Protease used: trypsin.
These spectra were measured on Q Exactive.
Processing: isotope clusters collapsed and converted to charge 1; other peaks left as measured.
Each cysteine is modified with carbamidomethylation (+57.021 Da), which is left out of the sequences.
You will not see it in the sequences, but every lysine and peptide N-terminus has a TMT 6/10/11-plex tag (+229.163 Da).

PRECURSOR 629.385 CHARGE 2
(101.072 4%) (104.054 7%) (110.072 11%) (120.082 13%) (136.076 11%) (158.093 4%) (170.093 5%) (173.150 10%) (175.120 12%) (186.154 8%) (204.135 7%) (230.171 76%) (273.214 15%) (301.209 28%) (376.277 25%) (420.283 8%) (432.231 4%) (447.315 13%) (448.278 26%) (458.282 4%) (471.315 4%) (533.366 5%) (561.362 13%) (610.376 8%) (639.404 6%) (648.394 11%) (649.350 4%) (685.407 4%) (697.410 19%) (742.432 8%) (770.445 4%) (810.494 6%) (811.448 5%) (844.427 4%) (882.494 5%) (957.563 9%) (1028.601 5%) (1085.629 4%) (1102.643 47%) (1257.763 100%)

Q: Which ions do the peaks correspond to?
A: y(1) +K 376.277, y(2) +A 447.315, y(3) +Y 610.376, y(4) +S 697.410, y(5) +I 810.494, y(6) +F 957.563, b(1) +A 301.209, b(2) +F 448.278, b(3) +I 561.362, b(4) +S 648.394, b(6) +YA 882.494, a(1) 273.214, a(2) 420.283, a(3) 533.366, precursor 1257.763, imm(F) 120.082, imm(Y) 136.076, tag ion 230.171

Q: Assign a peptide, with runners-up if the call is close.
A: AFISYAK
Match confidence: near certain, 99%

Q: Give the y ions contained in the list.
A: y1, y2, y3, y4, y5 and y6.

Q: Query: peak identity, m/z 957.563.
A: The ion at m/z 957.563 is y(6), corresponding to the last 6 residues (FISYAK), charge 1+.

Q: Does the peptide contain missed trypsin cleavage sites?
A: No missed sites.

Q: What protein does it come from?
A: Probable extra-cytoplasmic solute receptor (H16_B0766, Q0K361), residues 153 to 159.